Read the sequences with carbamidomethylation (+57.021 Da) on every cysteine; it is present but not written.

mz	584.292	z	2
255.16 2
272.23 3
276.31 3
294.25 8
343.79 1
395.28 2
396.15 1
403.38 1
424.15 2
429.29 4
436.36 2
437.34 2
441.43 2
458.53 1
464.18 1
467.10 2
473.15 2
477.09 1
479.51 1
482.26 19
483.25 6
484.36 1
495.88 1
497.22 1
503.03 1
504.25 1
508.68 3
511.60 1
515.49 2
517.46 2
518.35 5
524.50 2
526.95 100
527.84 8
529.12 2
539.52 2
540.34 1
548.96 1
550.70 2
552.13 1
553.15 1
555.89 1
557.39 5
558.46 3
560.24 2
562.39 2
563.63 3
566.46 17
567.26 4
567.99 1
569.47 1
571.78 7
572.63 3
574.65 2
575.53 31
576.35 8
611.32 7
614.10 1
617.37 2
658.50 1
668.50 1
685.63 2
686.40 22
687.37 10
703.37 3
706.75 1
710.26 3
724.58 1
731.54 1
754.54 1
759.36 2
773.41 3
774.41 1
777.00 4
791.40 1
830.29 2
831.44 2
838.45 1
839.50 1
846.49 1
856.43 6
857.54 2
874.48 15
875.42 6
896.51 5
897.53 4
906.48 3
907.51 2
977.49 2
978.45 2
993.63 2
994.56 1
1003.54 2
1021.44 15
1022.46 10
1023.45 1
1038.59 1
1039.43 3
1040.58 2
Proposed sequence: DRWVESTFK (0.99)
Chemical formula: C53H78N14O16
Calculated monoisotopic mass: 1166.5720 Da
Share of listed intensity explained: 62%
Peak identities: b2-NH3 at 255.16, b2 at 272.23, y2-H2O at 276.31, y2 at 294.25, y4 at 482.26, y4 M+1 at 483.25, y8^2 at 526.95, b4 at 557.39, precursor-H2O^2 at 575.53, y5 at 611.32, b5 at 686.40, b5 M+1 at 687.37, b6 at 773.41, b6 M+1 at 774.41, b7-H2O at 856.43, b7-H2O M+1 at 857.54, b7 at 874.48, b7 M+1 at 875.42, y7 at 896.51, y7 M+1 at 897.53, b8 at 1021.44, b8 M+1 at 1022.46

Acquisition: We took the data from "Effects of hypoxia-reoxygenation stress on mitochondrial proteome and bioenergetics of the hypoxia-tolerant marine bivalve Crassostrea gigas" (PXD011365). Sampled organism(s): Magallana gigas. Experimental condition: material: gill mitochondria; extract: phosphoprotein-enriched mitochondrial proteins. For digestion, trypsin was used. Fragments were measured at unit resolution, so match them within 0.5 m/z.